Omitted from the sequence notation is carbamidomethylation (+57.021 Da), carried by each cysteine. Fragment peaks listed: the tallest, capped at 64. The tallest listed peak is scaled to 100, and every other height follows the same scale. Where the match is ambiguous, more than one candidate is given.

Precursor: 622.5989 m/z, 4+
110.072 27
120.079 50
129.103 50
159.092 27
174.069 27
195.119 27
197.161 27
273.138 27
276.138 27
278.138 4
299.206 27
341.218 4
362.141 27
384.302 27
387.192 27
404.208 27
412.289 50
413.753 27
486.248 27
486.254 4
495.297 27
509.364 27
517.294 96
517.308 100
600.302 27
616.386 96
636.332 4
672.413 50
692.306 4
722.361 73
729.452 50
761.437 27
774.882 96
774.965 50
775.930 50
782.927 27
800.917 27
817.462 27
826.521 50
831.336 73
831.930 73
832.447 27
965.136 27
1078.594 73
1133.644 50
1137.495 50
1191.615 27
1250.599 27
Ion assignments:
mz,ion
404.208,y(3)+
517.294,y(4)+
616.386,y(5)+
729.452,y(6)+
826.521,y(7)+
413.753,y(7)++
299.206,b(3)+
412.289,b(4)+
509.364,b(5)+
672.413,b(6)+
1133.644,b(10)+
774.882,b(13)++
129.103,y(1)-H2O+
387.192,y(3)-NH3+
384.302,a(4)+
341.218,internal VLQ
110.072,imm. H
Ranked matches: {"KGIIPYANLYHYDLPLVLQEK": "firm, 99%"}
Modifications: none; Formula: C119H183N27O31; Theoretical neutral mass: 2486.3573 Da; Precursor mass error: +3.7 ppm; Explained intensity: 42%; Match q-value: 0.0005; Measured neutral mass: 2486.366 Da

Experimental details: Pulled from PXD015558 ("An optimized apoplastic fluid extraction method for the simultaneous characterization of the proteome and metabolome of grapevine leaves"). Organism(s): Vitis vinifera. Experimental condition: material: leaf apoplastic fluid; extract: apoplastic proteins, methanol/ammonium acetate precipitated, in-gel trypsin digest. Protein cleavage by trypsin. Acquisition was done on TripleTOF 6600.